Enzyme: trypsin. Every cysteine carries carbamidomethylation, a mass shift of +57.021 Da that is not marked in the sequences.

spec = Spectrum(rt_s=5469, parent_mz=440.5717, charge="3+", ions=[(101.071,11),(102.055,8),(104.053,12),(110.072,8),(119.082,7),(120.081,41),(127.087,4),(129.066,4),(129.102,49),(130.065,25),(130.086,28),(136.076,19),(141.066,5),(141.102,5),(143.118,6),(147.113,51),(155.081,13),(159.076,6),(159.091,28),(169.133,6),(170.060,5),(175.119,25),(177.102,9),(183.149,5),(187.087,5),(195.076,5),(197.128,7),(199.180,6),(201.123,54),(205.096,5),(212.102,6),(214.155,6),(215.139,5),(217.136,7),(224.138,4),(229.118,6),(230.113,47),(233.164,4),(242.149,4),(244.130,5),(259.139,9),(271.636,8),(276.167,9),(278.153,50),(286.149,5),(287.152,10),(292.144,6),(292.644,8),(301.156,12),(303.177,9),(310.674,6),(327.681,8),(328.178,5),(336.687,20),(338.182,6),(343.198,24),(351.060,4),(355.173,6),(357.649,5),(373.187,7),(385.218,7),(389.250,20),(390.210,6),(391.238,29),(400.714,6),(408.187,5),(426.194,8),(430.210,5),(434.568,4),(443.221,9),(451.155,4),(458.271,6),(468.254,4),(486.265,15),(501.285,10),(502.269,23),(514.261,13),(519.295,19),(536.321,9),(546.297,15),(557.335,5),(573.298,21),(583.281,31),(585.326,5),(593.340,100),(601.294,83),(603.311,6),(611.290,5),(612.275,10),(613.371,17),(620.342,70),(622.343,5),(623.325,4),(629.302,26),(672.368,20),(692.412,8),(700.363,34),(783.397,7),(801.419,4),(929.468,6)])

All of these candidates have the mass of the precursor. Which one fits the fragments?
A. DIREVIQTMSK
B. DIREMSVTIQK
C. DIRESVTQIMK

C fits best.

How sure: 99%
Assignments: 147.113 y(1), 278.153 y(2), 391.238 y(3), 519.295 y(4), 620.342 y(5), 310.674 y(5)(2+), 546.297 y(9)(2+), 229.118 b(2), 385.218 b(3), 514.261 b(4), 601.294 b(5), 700.363 b(6), 929.468 b(8), 129.102 y(1)-H2O, 130.086 y(1)-NH3, 501.285 y(4)-H2O, 502.269 y(4)-NH3, 603.311 y(5)-NH3, 583.281 b(5)-H2O, 292.144 b(5)-H2O(2+), 783.397 b(7)-H2O, 201.123 a(2), 486.265 a(4), 573.298 a(5), 672.368 a(6), 434.568 precursor-H2O(3+), 343.198 internal TQI, 101.071 imm(Q), 102.055 imm(E), 104.053 imm(M)